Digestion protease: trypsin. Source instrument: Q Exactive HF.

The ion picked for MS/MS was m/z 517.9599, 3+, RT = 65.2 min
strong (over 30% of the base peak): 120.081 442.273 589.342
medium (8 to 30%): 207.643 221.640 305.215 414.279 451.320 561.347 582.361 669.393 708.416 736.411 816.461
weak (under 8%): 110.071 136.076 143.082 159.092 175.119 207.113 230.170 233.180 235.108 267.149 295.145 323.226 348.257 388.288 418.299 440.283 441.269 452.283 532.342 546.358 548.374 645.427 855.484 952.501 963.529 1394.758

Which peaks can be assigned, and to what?
451.320 y1 +K(+304.21) | 582.361 y2 +M | 669.393 y3 +S | 816.461 y4 +F | 963.529 y5 +F | 442.273 b1 +(+304.21)-H | 221.640 b1 2+ | 589.342 b2 +F | 736.411 b3 +F | 952.501 b5-H2O | 414.279 a1 | 561.347 a2 | 708.416 a3 | 207.113 int. FS-CO | 235.108 int. FS | 267.149 int. FF-CO | 295.145 int. FF | 110.071 imm. H | 120.081 imm. F | 305.215 tag ion

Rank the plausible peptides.
(+304.21)-HFFFSMK(+304.21) - 0.99

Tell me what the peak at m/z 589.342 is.
The peak at m/z 589.342 belongs to b2, i.e. the first 2 residues (HF), charge 1+.

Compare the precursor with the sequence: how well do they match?
With a calculated m/z of 517.9594, the error comes to +0.9 ppm.

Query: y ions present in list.
y1, y2, y3, y4 and y5.

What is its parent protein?
Rho guanine nucleotide exchange factor 28 (Arhgef28, P0C6P5), residues 905 to 911.